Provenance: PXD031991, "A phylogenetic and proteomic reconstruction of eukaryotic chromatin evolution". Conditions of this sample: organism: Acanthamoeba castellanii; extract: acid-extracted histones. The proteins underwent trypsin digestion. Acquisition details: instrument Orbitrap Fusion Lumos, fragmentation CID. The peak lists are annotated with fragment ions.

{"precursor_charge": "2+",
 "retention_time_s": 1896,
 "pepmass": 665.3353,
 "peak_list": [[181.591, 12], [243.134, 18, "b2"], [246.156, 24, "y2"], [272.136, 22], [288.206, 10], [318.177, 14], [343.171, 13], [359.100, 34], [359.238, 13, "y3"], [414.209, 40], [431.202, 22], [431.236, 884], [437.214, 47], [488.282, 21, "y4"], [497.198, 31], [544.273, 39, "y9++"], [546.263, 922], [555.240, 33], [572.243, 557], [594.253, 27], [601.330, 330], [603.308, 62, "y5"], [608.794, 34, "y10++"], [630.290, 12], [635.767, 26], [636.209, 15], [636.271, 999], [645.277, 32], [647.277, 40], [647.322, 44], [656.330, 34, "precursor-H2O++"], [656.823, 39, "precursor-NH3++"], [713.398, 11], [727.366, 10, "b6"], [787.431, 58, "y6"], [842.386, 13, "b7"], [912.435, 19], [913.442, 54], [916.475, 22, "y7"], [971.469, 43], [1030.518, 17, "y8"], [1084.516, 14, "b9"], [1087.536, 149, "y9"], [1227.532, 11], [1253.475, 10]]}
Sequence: IEGNEK[Propionyl]DELAR [tentative]
Observed mass: 1328.656 Da